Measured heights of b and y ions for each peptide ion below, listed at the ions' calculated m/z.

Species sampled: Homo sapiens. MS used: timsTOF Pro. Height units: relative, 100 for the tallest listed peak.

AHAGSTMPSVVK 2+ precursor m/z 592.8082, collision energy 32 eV
432.282	71	y4
529.334	54	y5
656.282	100	b7
840.367	57	b9
848.455	63	y8
905.476	9	y9
939.435	49	b10
976.513	97	y10
1113.572	82	y11

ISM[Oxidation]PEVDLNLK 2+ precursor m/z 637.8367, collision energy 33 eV
374.240	41	y3
445.212	33	b4
487.324	38	y4
602.351	53	y5
701.419	48	y6
830.462	16	y7
927.515	100	y8
1015.477	12	b9
1074.550	9	y9
1161.582	19	y10

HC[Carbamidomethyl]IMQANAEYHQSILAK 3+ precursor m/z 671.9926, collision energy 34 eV
298.097	37	b2
331.234	28	y3
335.644	71	b5++
398.737	49	y7++
411.181	32	b3
444.318	13	y4
463.702	37	b8++
480.269	52	y8++
531.350	23	y5
542.221	66	b4
544.790	44	y9++
637.330	42	y11++
659.409	60	y6
670.280	66	b5
672.849	28	y12++
678.285	27	b11++
736.878	47	y13++
741.317	31	b6
742.314	57	b12++
785.830	62	b13++
796.468	100	y7
802.398	47	y14++
842.372	41	b14++
855.360	31	b7
858.941	73	y15++
898.914	35	b15++
926.397	11	b8
934.433	32	b16++
938.956	31	y16++
959.531	45	y8
1055.440	26	b9
1088.573	36	y9
1159.611	32	y10
1218.503	32	b10
1273.654	36	y11
1344.691	16	y12
1355.562	26	b11
1570.653	19	b13

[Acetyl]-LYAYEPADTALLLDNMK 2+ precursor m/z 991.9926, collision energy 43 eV
319.165	47	b2
390.202	100	b3
507.223	32	y4
553.266	43	b4
620.307	52	y5
682.308	36	b5
733.391	29	y6
779.361	64	b6
846.475	17	y7
917.512	30	y8
1133.587	17	y10
1301.677	45	y12
1430.720	29	y13
1593.783	4	y14

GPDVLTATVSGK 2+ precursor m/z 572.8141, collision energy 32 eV
270.108	34	b3
291.166	17	y3
369.177	19	b4
390.235	8	y4
482.261	10	b5
491.282	35	y5
562.320	31	y6
583.309	6	b6
654.346	17	b7
663.367	63	y7
755.393	6	b8
776.451	100	y8
854.462	8	b9
875.520	7	y9
990.547	21	y10

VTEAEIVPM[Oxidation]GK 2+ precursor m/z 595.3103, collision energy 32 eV
448.222	65	y4
547.291	100	y5
660.375	68	y6
789.417	42	y7
860.455	66	y8
989.497	76	y9
1090.545	43	y10